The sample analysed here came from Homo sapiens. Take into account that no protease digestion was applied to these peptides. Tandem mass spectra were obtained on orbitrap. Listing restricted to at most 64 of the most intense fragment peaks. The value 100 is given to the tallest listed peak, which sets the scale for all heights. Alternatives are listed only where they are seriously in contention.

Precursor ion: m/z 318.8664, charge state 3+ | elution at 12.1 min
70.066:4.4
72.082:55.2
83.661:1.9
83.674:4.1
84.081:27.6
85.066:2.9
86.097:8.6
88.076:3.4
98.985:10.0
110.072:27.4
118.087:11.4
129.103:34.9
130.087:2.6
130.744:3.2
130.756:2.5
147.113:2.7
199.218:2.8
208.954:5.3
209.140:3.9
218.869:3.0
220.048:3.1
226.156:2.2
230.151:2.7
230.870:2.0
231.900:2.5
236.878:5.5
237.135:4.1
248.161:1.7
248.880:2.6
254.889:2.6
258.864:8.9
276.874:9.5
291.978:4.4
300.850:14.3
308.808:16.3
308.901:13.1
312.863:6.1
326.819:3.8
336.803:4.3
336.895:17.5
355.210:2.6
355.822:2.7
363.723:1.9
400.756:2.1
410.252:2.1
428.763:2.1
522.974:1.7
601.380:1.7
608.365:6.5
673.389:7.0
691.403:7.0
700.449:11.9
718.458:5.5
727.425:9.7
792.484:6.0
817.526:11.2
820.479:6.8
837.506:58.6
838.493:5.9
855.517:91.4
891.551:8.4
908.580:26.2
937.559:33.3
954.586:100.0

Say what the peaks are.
{"y(1)": 118.087, "y(6)": 718.458, "y(7)": 817.526, "b(2)": 237.135, "b(5)": 608.365, "b(6)++": 355.210, "b(7)": 837.506, "y(6)-H2O": 700.449, "y(7)-NH3++": 400.756, "b(6)-H2O": 691.403, "b(7)-NH3": 820.479, "b(7)-H2O++": 410.252, "a(2)": 209.140, "p-H2O+++": 312.863, "p": 954.586, "imm(V)": 72.082, "imm(K-NH3)": 84.081, "imm(H)": 110.072}

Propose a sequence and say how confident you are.
HVRSKTKV
Assignment confidence: confident, 99%

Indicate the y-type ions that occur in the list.
y1, y6 and y7.

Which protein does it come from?
Ubiquitin D (UBD, O15205), residues 36 to 43.

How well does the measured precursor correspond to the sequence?
The theoretical m/z is 318.8663, which gives an error of +0.3 ppm.

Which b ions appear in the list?
b2, b5, b6 and b7.